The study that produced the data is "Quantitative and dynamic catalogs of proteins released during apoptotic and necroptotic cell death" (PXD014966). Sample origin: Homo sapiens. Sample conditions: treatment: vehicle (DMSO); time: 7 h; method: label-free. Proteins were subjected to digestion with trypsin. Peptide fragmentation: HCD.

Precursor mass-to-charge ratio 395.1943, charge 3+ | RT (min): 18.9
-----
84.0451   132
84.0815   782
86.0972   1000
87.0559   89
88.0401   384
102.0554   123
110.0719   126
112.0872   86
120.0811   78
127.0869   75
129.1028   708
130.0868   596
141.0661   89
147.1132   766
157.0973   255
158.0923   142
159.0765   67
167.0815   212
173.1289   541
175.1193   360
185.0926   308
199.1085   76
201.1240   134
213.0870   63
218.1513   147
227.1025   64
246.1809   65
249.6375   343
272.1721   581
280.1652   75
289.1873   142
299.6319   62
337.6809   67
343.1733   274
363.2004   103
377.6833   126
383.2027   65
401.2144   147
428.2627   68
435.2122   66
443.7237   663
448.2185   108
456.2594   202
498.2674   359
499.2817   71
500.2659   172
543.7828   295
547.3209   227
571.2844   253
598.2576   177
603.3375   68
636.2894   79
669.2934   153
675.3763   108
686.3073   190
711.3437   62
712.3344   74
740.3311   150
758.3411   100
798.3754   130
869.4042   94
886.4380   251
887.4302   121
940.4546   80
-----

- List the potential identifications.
  1. RGELDDPEPR (99%)

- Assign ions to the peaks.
  84.0451 [E-H2O immonium]; 86.0972 [L/I immonium]; 88.0401 [D immonium]; 102.0554 [E immonium]; 112.0872 [R-NH3 immonium]; 158.0923 [y1-NH3]; 175.1193 [y1]; 249.6375 [y4^2]; 272.1721 [y2]; 343.1733 [b3]; 383.2027 [y3-H2O]; 401.2144 [y3]; 428.2627 [a4]; 456.2594 [b4]; 498.2674 [y4]; 571.2844 [b5]; 686.3073 [b6]

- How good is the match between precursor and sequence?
  Expected m/z 395.1949; deviation -1.6 ppm.